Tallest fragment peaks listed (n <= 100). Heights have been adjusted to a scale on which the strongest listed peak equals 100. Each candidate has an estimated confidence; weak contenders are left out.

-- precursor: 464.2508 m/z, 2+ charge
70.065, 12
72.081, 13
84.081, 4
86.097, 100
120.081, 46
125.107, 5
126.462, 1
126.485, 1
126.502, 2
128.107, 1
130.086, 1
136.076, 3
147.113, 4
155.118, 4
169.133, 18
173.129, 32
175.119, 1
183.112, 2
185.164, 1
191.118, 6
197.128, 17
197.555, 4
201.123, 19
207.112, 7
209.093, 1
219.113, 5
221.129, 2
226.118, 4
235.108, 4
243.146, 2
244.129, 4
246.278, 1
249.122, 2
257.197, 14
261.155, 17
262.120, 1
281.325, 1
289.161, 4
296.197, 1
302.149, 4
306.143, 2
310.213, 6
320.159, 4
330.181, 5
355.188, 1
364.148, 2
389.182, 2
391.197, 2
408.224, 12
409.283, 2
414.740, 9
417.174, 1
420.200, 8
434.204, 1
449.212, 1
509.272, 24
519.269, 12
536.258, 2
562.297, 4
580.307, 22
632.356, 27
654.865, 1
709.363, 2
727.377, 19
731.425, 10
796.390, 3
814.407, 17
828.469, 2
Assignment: LSFATFNK
Probability: 99%
Runners-up: none
Formula: C44H66N10O12 | Calculated mass: 926.4862 Da | Error: +0.9 ppm | Explained intensity: 65% | Source protein: Uncharacterized protein (SMACR_01351, A0A8S8ZR45) | Position in protein: 166-173 | Species: Sordaria macrospora | Precursor neutral mass: 926.487 Da
Fragment annotation: 147.11 is y(1), 261.16 is y(2), 408.22 is y(3), 509.27 is y(4), 580.31 is y(5), 727.38 is y(6), 814.41 is y(7), 201.12 is b(2), 130.09 is y(1)-NH3, 243.15 is y(2)-H2O, 244.13 is y(2)-NH3, 391.20 is y(3)-NH3, 562.30 is y(5)-H2O, 709.36 is y(6)-H2O, 355.19 is y(6)-H2O^2, 183.11 is b(2)-H2O, 330.18 is b(3)-H2O, 173.13 is a(2), 191.12 is FA-CO internal, 207.11 is SF-CO internal, 219.11 is FA internal, 221.13 is TF-CO internal, 235.11 is SF internal, 249.12 is TF internal, 262.12 is FN internal, 302.15 is FAT-H2O internal, 306.14 is SFA internal, 320.16 is FAT internal, 434.20 is ATFN internal, 84.08 is imm. K-NH3, 86.10 is imm. L/I, 120.08 is imm. F

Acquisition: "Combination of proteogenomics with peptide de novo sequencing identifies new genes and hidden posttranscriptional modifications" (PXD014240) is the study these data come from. Sample species: Sordaria macrospora. The sample: strain: R19027 (wild type); genotype: wild type; genome: PRJNA391581; material: mycelium; time: 7 days; medium: BMM liquid medium; method: trypsin digestion, pH 8. For digestion, trypsin was used.